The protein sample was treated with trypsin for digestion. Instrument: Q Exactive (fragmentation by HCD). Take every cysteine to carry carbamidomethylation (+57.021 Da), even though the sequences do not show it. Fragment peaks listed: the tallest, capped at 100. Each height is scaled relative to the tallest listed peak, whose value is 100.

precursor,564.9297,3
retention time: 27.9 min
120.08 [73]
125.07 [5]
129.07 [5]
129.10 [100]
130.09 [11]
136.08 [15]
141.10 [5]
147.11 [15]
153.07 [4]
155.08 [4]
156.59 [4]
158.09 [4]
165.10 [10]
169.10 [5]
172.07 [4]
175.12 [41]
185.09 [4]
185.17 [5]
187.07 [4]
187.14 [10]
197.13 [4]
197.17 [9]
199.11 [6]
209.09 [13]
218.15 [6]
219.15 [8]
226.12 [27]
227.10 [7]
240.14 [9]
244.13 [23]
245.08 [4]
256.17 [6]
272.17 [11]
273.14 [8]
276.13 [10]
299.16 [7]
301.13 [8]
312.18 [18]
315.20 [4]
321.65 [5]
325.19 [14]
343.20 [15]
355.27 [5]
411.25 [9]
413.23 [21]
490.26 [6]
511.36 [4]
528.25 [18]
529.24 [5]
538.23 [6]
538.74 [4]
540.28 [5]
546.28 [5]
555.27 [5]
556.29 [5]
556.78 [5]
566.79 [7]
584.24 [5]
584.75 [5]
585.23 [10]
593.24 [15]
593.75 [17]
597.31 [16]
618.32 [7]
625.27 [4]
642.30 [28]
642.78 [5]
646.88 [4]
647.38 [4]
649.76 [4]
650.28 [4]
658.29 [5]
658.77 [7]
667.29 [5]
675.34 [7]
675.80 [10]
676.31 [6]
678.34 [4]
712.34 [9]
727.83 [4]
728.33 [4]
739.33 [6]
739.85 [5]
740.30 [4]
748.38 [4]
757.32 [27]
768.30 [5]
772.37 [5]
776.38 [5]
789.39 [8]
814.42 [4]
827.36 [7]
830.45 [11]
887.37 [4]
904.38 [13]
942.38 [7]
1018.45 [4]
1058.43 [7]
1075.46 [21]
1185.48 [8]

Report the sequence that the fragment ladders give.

The precursor ion (m/z 564.9297, charge 3+) has a neutral mass of 1691.767 Da.

From the C-terminus, the y series, with water plus one proton (19.018) as its origin:
y1 175.12: +156.10 = R
y2 312.18: +137.06 = H
y3 413.23: +101.05 = T
y4 528.25: +115.02 = D
y5 642.30: +114.05 = N
y6 757.32: +115.02 = D
y7 904.38: +147.06 = F
y9 1075.46: +171.08 = a gap that fits G + N (order open)
MH+ - last y ion: 617.31 = a gap that this step does not resolve

The b series goes from the N-terminus, and its starting value is a proton (1.007):
b2 244.13: +243.12 = a gap that fits D + K, or R + S (order open)
b3 343.20: +99.07 = V
b4 490.26: +147.06 = F
b5 618.32: +128.06 = Q
b6 675.34: +57.02 = G
b7 789.39: +114.05 = N

Combined: {243.12}VFQGNFDNDTHR. These steps give only the mass of each gap.

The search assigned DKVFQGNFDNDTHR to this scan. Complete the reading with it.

The gap of 243.12 is DK, calculated 243.122.
Whole peptide: calculated 1691.765 Da, measured 1691.767.

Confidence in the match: 0.99
Identified fragments: 175.12 -> y1; 312.18 -> y2; 156.59 -> y2++; 413.23 -> y3; 528.25 -> y4; 642.30 -> y5; 321.65 -> y5++; 757.32 -> y6; 904.38 -> y7; 1018.45 -> y8; 1075.46 -> y9; 538.23 -> y9++; 675.80 -> y11++; 244.13 -> b2; 343.20 -> b3; 490.26 -> b4; 618.32 -> b5; 675.34 -> b6; 789.39 -> b7; 158.09 -> y1-NH3; 625.27 -> y5-NH3; 740.30 -> y6-NH3; 887.37 -> y7-NH3; 1058.43 -> y9-NH3; 593.75 -> y10-NH3++; 667.29 -> y11-NH3++; 226.12 -> b2-H2O; 227.10 -> b2-NH3; 325.19 -> b3-H2O; 772.37 -> b7-NH3; 315.20 -> a3; 172.07 -> int GN; 276.13 -> int FQ; 120.08 -> imm(F)